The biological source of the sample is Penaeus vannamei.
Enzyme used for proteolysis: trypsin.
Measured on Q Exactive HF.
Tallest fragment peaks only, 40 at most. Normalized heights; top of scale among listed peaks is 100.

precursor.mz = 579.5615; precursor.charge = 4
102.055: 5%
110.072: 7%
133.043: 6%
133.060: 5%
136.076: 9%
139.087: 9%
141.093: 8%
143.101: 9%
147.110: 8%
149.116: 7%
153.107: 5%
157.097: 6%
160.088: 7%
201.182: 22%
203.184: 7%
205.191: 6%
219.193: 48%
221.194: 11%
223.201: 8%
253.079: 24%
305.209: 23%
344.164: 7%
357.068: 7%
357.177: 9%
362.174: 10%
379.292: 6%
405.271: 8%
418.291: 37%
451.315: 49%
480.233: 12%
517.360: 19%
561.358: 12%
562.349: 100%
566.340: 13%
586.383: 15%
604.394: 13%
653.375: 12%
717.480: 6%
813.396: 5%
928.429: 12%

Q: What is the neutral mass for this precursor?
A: That works out to 2314.217 Da: (m/z − 1.00728) × 4.

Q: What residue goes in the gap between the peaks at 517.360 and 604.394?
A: Gap 87.034: serine (S), residue mass 87.032.

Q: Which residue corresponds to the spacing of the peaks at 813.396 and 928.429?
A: The spacing comes out at 115.033. That corresponds to aspartate (D), residue mass 115.027.

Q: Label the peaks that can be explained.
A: 451.315 [y1], 566.340 [y2], 653.375 [y3], 813.396 [y4], 928.429 [y5], 418.291 [b1], 517.360 [b2], 604.394 [b3], 717.480 [b4], 586.383 [b3-H2O], 102.055 [Imm-E], 133.043 [Imm-C(cam)], 305.209 [tag ion]

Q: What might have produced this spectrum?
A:
* [+304.2054]-LVSLSEQNLVDC[+57.0215]SDK[+304.2054]	0.99

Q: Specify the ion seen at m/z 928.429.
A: Peak at m/z 928.429, assigned y5: the last 5 residues (DCSDK), charge 1+.